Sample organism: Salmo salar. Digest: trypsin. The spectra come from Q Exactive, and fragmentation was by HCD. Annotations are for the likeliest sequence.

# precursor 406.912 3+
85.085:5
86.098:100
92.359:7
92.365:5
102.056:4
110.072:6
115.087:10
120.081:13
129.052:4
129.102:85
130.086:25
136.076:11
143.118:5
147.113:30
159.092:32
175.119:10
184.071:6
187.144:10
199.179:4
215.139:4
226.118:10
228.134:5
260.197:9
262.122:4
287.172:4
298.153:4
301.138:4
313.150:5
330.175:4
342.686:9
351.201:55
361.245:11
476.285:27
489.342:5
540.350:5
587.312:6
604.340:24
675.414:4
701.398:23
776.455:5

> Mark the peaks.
[(147.113, "y1"), (260.197, "y2"), (361.245, "y3"), (489.342, "y4"), (675.414, "y5"), (776.455, "y6"), (330.175, "b4"), (129.102, "y1-H2O"), (130.086, "y1-NH3"), (313.150, "b4-NH3"), (86.098, "imm. L/I"), (159.092, "imm. W")]

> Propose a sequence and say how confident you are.
- KGSGLTWKTLK	99%

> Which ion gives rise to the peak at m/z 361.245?
Ion: y3. m/z: 361.245. Corresponds to the last 3 residues (TLK), charge 1+.

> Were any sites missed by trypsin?
2: after K1 and K8.